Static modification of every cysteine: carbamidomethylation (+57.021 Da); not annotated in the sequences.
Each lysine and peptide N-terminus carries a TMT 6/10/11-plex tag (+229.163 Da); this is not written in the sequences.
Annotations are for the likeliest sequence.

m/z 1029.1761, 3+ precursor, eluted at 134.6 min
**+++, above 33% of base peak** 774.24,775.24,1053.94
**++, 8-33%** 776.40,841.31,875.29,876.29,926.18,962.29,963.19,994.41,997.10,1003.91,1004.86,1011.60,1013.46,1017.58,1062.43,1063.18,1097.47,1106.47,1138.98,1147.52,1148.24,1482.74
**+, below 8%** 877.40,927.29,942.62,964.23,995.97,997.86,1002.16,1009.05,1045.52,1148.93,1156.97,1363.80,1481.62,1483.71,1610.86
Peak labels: 774.24 -> y7+; 875.29 -> y8+; 962.29 -> y9+; 1481.62 -> b11+; 841.31 -> b13++; 1062.43 -> b17++; 1106.47 -> b18++; 1003.91 -> b16-H2O++; 1053.94 -> b17-H2O++; 1147.52 -> b19-H2O++; 1013.46 -> b7-H2O+ or b16++; 876.29 -> y8+ M+1
Suggested sequence: LLAYNNIDDGYQADQTVSTPGCVSVR
Assignment confidence: possible
Observed mass: 3084.506 Da

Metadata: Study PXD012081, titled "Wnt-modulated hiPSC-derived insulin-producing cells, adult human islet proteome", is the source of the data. organism=Homo sapiens. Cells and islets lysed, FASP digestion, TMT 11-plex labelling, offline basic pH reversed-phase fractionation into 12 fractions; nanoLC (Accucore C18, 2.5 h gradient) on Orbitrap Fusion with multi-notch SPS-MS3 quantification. The digestion used trypsin. Spectra were acquired by CID fragmentation; the instrument was Orbitrap Fusion. The fragment scans are low resolution (about ±0.5 m/z).